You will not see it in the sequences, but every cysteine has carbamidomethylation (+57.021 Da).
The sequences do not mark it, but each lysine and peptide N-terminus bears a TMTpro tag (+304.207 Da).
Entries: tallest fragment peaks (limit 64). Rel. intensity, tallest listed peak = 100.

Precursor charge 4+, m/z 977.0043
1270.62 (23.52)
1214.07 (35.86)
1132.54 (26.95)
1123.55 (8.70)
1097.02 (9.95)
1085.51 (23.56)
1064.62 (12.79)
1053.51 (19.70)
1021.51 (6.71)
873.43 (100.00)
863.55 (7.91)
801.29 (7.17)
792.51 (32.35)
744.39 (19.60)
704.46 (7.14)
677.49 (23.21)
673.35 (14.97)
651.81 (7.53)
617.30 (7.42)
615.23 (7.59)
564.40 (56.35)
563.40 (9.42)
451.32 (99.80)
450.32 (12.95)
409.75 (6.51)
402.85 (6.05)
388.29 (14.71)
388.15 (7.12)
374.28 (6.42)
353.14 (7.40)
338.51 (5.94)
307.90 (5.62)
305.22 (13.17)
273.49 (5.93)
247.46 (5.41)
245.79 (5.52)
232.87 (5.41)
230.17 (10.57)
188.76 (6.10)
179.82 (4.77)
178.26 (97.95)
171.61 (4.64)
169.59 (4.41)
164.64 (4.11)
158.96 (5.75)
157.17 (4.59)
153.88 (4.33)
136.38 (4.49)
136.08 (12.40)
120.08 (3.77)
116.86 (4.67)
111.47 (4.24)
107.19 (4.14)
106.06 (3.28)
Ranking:
- E(-h2o)EQAEPDGTEDADKSAYLMGLNSADLLK - 45%
- EE(-h2o)QAEPDGTEDADKSAYLMGLNSADLLK - 45%
Source protein: Myosin-6 (Myh6, Q02566)
Taxon: Mus musculus
Peak labels (first sequence):
m/z 451.32: y1 +K
m/z 564.40: y2 +L
m/z 677.49: y3 +L
m/z 792.51: y4 +D
m/z 863.55: y5 +A
m/z 1064.62: y7 +NS
m/z 673.35: b3 +E(-h2o)EQ
m/z 744.39: b4 +A
m/z 873.43: b5 +E
m/z 1085.51: b7 +PD
m/z 1053.51: b14^2
m/z 1097.02: b15^2 +S
m/z 1132.54: b16^2 +A
m/z 1214.07: b17^2 +Y
m/z 1270.62: b18^2 +L
m/z 1123.55: b16-H2O^2
m/z 388.15: int(NSAD)
m/z 615.23: int(PDGTED)
m/z 136.08: immonium Y
m/z 305.22: intact tag

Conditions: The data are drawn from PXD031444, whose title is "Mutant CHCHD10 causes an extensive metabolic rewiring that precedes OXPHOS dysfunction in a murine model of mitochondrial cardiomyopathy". Taxonomy: Mus musculus. Conditions of this sample: material: heart. Cleaved with trypsin. For these measurements the instrument was Orbitrap Fusion Lumos and fragmentation was done by HCD.